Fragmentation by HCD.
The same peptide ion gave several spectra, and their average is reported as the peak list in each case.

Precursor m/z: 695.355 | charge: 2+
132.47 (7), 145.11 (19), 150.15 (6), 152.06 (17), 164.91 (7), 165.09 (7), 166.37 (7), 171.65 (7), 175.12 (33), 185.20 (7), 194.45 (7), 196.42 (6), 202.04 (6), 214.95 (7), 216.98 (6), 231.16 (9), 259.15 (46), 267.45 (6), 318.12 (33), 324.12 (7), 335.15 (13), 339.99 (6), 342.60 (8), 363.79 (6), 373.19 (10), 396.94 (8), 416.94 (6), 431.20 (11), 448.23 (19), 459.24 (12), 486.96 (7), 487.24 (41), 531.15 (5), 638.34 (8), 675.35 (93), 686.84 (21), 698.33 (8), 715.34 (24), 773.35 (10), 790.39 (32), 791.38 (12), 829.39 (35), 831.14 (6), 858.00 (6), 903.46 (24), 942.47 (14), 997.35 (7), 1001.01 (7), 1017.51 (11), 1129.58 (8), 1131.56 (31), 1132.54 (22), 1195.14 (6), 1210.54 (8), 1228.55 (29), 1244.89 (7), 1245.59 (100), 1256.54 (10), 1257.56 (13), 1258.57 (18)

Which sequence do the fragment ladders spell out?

At charge 2+, a precursor m/z of 695.355 gives a neutral mass of 1388.695 Da.

Reading the y ions from the C-terminus, with water plus a proton (19.018) as the start:
y1 175.12: +156.10 = R
y(n) 335.15: +160.03 = a gap (could be C + G, in either order)
y(n) 448.23: +113.08 = L/I
y(n) 675.35: +227.12 = a gap (could be A + R, or L/I + N, or Q + V, in either order)
y(n) 790.39: +115.04 = D
y(n) 903.46: +113.07 = L/I
y(n) 1017.51: +114.05 = N
y(n) 1131.56: +114.05 = N
Final y -> MH+: 258.14 = N with the terminal +144.10

The b series goes from the N-terminus, and its starting value is a proton (1.007):
b1 259.15: +258.14 = N with the terminal +144.10
b2 373.19: +114.04 = N
b3 487.24: +114.05 = N
b5 715.34: +228.10 = a gap (could be D + L/I, or E + V, or M + P, or N + N, in either order)
b6 829.39: +114.05 = N
b7 942.47: +113.08 = L/I
Delta mass, final b ion to full peptide (MH+ minus water): 429.22 = an unassigned stretch

Together the steps give (+144.10)-NNNLDNLL<160.03>R, with each open stretch written as its mass. Read L as L or I.

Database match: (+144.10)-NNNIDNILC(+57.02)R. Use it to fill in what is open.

The gap of 160.03 is C(+57.02), calculated 160.031.
The peptide's calculated mass is 1388.695 Da.

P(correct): 0.99
Peak assignments: y5 675.35, b1 259.15, b3 487.24, b6 829.39, y2-17 318.12, y1 175.12, y6 790.39, y9 1131.56, y7 903.46, b5 715.34, p-17^2 686.84, whole tag 145.11, y3 448.23, b7 942.47, y2 335.15, y6 iso1 791.38, a3 459.24, y8 1017.51, y3-17 431.20, b2 373.19, y6-17 773.35, a1 231.16, b5-17 698.33